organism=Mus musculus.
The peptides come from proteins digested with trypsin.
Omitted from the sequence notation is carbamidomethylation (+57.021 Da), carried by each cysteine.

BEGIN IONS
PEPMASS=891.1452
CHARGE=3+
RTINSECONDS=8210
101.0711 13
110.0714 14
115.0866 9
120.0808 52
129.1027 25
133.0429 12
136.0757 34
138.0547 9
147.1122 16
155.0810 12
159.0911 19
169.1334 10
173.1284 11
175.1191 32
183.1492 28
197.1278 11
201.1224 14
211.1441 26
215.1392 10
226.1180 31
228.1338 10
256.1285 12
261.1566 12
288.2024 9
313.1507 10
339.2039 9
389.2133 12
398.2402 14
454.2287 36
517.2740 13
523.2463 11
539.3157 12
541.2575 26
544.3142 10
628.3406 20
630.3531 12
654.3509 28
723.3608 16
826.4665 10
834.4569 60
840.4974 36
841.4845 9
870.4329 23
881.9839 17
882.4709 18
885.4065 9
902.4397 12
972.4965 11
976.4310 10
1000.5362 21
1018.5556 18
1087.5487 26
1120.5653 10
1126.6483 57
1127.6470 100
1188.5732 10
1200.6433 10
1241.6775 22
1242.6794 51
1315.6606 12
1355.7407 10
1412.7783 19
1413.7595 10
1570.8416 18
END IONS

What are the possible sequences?
LTLM[Oxidation]PVYALPQLDLSCPLLQQNK (confident, 99%)

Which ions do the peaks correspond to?
y1 +K	147.11
y2 +N	261.16
y3 +Q	389.21
y4 +Q	517.27
y5 +L	630.35
y7 +PL	840.50
y8 +C	1000.54
y9 +S	1087.55
y10 +L	1200.64
y11 +D	1315.66
b2 +LT	215.14
b7	834.46
b9 +AL	1018.56
y1-H2O	129.10
b2-H2O	197.13
b8-CH4SO	841.48
int. LPQ	339.20
int. PQLD	454.23
int. PVYAL	544.31
int. PQLDLS	654.35
imm(Q)	101.07
imm(C(cam))	133.04
imm(Y)	136.08

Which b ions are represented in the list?
b2, b7 and b9.

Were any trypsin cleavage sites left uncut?
Missed cleavages: none.

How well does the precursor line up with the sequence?
The m/z calculates to 891.1448, so the error is +0.5 ppm.